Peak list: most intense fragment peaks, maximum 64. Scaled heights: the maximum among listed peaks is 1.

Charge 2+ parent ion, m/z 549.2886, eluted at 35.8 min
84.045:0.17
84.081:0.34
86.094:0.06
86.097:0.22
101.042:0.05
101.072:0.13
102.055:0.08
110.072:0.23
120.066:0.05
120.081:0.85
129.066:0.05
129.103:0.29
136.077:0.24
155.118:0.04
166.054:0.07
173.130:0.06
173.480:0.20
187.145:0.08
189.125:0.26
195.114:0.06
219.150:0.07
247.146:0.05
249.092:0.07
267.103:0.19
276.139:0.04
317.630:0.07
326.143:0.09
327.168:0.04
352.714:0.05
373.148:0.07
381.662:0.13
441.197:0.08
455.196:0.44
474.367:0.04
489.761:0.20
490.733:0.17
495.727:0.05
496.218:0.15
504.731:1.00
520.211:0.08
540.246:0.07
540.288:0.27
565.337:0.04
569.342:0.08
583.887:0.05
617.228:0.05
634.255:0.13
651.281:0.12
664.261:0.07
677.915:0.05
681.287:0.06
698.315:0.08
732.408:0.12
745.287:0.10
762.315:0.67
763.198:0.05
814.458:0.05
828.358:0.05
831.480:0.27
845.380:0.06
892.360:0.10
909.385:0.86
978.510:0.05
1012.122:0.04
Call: KLAQQYVM[Oxidation]T, 0.98
Modified residues: oxidation on M8 | Molecular formula: C48H80N12O15S | Precursor error: +3.6 ppm | Matched intensity: 25% | Bonds covered: 4 of 8 | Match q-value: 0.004
Assigned peaks: y(1) (120.066) | y(2) (267.103) | b(5) (569.342) | b(6) (732.408) | b(7) (831.480) | b(8) (978.510) | b(8)++ (489.761) | y(1)-H2O (102.055) | y(2)-H2O (249.092) | b(7)-NH3 (814.458) | parent-H2O++ (540.288) | immonium Q-NH3 (84.045) | immonium K-NH3 (84.081) | immonium L/I (86.097) | immonium Q (101.072) | immonium Y (136.077)

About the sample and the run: This sample is of Homo sapiens origin. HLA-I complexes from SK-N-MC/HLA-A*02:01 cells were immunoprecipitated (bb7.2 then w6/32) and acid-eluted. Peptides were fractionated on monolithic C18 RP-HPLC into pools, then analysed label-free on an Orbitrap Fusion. Recorded for this sample: run type: fraction series; strain: SK-N-MC expressing HLA-A*02:01; material: cells; health: Ewing sarcoma; treatment: interferon gamma; dose: 100 IU/mL; time: 24 h; extract: HLA class I peptides (bb7.2 immunoprecipitation); fraction: 4. The experiment did not involve protease digestion of the sample. These are HCD spectra acquired on Orbitrap Fusion.